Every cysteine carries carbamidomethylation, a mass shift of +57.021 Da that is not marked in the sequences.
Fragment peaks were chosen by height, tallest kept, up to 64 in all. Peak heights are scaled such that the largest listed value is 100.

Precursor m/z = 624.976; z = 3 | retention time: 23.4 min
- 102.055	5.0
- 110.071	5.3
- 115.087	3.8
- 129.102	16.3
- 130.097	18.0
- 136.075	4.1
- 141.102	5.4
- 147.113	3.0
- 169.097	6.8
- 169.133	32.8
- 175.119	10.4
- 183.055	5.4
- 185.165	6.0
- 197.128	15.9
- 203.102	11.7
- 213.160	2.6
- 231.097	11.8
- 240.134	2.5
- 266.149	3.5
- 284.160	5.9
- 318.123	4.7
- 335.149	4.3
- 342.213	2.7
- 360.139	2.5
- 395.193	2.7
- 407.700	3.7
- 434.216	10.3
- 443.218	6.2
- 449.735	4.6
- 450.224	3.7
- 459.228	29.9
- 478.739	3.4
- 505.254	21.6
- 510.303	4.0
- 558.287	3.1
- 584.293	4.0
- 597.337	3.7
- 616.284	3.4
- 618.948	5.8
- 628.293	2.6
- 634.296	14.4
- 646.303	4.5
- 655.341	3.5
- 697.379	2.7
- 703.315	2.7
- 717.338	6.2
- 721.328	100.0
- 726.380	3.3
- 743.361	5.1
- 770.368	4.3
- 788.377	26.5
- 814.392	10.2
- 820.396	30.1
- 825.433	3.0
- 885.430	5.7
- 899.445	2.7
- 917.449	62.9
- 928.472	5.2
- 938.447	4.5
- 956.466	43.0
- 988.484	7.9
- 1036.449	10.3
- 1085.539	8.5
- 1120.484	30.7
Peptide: TEESKAAAPAPVSEAVCR (0.99)
Chemical formula: C77H129N23O29S | Calculated mass: 1871.9047 Da | Intensity explained: 76% | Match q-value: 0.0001 | Species: Homo sapiens
Matched peaks: 721.328 y(6), 917.449 y(8), 956.466 b(10), 169.133 int(PV-CO), 820.396 y(7), 459.228 y(8) 2+, 788.377 b(8), 505.254 y(4), 197.128 int(PV), 634.296 y(5), 231.097 b(2), 203.102 a(2), 175.119 y(1), 434.216 y(3), 1085.539 y(10), 988.484 y(9), 169.097 int(AP), 717.338 b(7), 443.218 b(9) 2+, 284.160 int(PVS), 885.430 b(9), 141.102 int(AP-CO), 928.472 a(10), 102.055 imm(E), 318.123 y(2)-NH3, 938.447 b(10)-H2O, 646.303 b(6), 335.149 y(2), 770.368 b(8)-H2O, 450.224 y(8)-H2O 2+, 266.149 int(PAP), 478.739 b(10) 2+, 616.284 y(5)-H2O, 703.315 y(6)-H2O, 899.445 y(8)-H2O, 342.213 int(KAAA), 628.293 b(6)-H2O, 240.134 int(AAP), 360.139 b(3)

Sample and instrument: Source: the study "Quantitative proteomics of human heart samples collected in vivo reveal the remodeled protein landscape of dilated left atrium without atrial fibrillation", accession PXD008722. The biological material was derived from Homo sapiens. The protease used was trypsin. Acquired on Q Exactive with HCD.